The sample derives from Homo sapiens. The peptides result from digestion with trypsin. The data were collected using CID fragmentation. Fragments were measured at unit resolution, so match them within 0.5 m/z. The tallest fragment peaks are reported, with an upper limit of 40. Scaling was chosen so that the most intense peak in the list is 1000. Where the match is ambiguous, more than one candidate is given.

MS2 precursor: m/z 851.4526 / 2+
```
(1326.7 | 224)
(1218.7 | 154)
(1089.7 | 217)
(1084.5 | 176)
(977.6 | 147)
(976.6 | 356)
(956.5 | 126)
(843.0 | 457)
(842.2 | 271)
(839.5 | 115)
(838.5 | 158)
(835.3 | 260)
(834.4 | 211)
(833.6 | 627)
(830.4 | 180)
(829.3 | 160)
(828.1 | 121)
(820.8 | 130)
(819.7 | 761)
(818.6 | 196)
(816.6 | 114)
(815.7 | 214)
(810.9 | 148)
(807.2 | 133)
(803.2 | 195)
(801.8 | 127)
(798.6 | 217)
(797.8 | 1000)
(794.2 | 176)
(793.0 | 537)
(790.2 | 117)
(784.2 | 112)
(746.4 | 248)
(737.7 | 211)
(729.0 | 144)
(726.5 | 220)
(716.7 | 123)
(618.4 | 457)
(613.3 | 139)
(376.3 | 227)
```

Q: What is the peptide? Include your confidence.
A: NLQQELETQNQK(+229.16) - very high, 99%

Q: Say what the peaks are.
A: {"y1": 376.3, "b5": 613.3, "y3": 618.4, "b6": 726.5, "y10-H2O(2+)": 729.0, "y4": 746.4, "b7-NH3": 838.5, "b8": 956.5, "y6": 976.6, "y6 iso1": 977.6, "b9": 1084.5, "y7": 1089.7, "y8": 1218.7, "b11": 1326.7}

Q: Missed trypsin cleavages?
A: None.

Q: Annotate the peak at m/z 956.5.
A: The identity of the m/z 956.5 peak is b8: the first 8 residues (NLQQELET), charge 1+.